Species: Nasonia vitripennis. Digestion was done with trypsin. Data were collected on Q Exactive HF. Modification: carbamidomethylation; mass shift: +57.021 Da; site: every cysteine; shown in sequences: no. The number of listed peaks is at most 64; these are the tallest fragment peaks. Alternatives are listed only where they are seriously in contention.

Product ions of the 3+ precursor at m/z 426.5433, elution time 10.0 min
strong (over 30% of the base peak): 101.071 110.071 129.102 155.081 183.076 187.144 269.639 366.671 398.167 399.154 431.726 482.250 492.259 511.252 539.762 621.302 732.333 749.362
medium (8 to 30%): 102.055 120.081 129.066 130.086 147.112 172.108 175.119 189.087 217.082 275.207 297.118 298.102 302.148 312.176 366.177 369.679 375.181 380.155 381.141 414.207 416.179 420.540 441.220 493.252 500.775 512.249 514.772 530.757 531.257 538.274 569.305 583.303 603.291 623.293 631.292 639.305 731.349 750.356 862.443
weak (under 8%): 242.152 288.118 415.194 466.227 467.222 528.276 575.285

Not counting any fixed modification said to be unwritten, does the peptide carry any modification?
No reportable modification.

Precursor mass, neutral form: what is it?
By the relation M = (m/z − 1.00728) × 3, M is 1276.608 Da.

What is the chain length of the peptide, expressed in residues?
11 residues.

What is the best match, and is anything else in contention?
QADTLQEGCKK
ID confidence: 99%
Also possible: -

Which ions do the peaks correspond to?
m/z 732.333: y6-17
m/z 129.102: y1-18
m/z 621.302: y5
m/z 398.167: b4-18
m/z 492.259: y4
m/z 101.071: a1
m/z 183.076: b2-17
m/z 366.671: y6-17^2
m/z 749.362: y6
m/z 539.762: y9^2
m/z 431.726: y7^2
m/z 482.250: y8^2
m/z 511.252: b5-18
m/z 399.154: b4-17
m/z 147.112: y1
m/z 366.177: y6-18^2
m/z 189.087: internal DT-28
m/z 420.540: precursor-18^3
m/z 603.291: y5-18
m/z 217.082: internal DT
m/z 531.257: y9-17^2
m/z 530.757: y9-18^2
m/z 375.181: y6^2
m/z 130.086: y1-17
m/z 297.118: b3-18
m/z 862.443: y7
m/z 302.148: y5-18^2
m/z 172.108: a2
m/z 102.055: imm(E)
m/z 298.102: b3-17
m/z 639.305: b6-18
m/z 731.349: y6-18
m/z 275.207: y2
m/z 416.179: b4
m/z 242.152: internal LQ
m/z 288.118: internal ADT
m/z 575.285: y10^2

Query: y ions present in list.
y1, y2, y4, y5, y6, y7, y8, y9 and y10.

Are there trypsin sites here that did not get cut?
Missed sites: 1, after K10.